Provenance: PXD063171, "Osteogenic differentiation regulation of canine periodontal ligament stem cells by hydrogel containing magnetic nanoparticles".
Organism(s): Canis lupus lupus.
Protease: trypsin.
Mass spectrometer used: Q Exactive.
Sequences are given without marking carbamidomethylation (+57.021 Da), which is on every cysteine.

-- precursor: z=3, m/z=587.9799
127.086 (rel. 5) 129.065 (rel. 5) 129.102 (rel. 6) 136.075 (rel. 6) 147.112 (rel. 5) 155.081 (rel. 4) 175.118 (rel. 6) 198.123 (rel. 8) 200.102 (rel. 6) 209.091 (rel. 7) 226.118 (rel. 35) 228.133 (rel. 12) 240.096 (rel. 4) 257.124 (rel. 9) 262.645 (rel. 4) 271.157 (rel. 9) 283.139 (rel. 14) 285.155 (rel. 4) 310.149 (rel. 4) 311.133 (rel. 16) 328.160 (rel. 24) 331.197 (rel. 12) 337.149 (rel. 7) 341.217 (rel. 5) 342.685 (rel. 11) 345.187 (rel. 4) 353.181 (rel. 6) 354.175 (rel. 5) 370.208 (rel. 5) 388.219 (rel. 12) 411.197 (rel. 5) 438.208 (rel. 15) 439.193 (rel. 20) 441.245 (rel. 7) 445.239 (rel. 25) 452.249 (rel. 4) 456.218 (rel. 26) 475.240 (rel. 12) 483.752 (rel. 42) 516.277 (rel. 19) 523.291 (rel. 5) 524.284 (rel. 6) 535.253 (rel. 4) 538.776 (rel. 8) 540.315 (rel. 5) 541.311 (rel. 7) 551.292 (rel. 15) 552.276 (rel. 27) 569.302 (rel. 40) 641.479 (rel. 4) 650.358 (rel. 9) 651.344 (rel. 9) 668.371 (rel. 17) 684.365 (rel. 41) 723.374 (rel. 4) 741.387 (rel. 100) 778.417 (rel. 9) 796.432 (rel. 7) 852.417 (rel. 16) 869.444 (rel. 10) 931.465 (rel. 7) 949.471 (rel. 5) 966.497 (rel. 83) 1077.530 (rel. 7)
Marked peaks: 127.086 int GP-CO | 129.065 int AG | 129.102 y1-H2O | 147.112 y1 | 155.081 int GP | 198.123 int QP-CO | 200.102 b2 | 226.118 int QP | 228.133 int VQ | 257.124 int QQ | 283.139 int PQG | 285.155 y7-H2O++ | 310.149 b3-H2O | 311.133 b3-NH3 | 328.160 b3 | 331.197 y3 | 341.217 int QIV | 342.685 y8++ | 354.175 int QPQ | 370.208 y4-H2O | 388.219 y4 | 411.197 int QPQG | 438.208 b4-H2O | 439.193 b4-NH3 | 441.245 int AQQI | 445.239 y5 | 456.218 b4 | 475.240 y11-NH3++ | 483.752 y11++ | 516.277 y6 | 538.776 y12-H2O++ | 541.311 a5 | 551.292 b5-H2O | 552.276 b5-NH3 | 569.302 b5 | 650.358 b6-H2O | 651.344 b6-NH3 | 668.371 b6 | 684.365 y8 | 723.374 y9-H2O | 741.387 y9 | 778.417 b7-H2O | 796.432 b7 | 852.417 y10-NH3 | 869.444 y10 | 949.471 y11-NH3 | 966.497 y11 | 1077.530 y12-NH3
Best hit: QAQQIVQPQGPAAGGPSK
Chance of being right: 0.99
Formula: C75H124N24O25; Monoisotopic mass: 1760.9169 Da; Mass error: +0.5 ppm; Matched intensity: 90%; Bond coverage: 14 of 17